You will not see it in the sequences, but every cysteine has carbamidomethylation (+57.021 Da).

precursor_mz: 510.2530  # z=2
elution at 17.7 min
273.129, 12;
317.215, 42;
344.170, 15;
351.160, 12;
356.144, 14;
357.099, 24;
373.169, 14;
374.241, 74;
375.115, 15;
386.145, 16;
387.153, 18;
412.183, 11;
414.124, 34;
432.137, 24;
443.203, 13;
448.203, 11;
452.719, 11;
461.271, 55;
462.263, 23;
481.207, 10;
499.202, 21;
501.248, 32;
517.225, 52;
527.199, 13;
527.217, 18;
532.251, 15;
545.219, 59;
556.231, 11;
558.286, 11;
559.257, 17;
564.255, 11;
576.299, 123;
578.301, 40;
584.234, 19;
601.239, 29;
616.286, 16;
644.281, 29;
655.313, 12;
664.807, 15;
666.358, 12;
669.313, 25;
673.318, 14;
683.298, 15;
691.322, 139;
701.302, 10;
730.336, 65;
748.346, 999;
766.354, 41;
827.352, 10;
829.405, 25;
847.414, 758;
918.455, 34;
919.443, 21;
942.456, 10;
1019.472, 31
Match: TAVGDDSGLGK, probability 0.99
Molecular formula: C41H70N12O18; Theoretical neutral mass: 1018.4931 Da; Mass error: -1.6 ppm; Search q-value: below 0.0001; From protein: Nonspecific lipid-transfer protein (CCNA_02337, A0A0H3CBU0); Residues: 13-23; Organism: Caulobacter vibrioides
Peak labels: y8 (748.346); y9 (847.414); y7 (691.322); y6 (576.299); y4 (374.241); y8-H2O (730.336); y5 (461.271); y3 (317.215); y10 (918.455); precursor-H2O 2+ (501.248); y9-H2O (829.405); int. VGDD (387.153); int. GDDS (375.115); y7-H2O (673.318); int. DSGL (373.169); y6-H2O (558.286)

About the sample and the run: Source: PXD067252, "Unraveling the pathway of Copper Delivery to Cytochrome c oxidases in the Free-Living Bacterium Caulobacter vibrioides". The sample derives from Caulobacter vibrioides NA1000. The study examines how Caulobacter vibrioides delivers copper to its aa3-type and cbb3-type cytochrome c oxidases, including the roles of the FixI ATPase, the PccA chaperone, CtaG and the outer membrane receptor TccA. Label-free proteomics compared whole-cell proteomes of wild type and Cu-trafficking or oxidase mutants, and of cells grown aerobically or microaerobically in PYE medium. Recorded for this sample: strain: NA1000; material: whole cells. The digesting enzyme was trypsin. Mass spectrometer used: timsTOF Pro.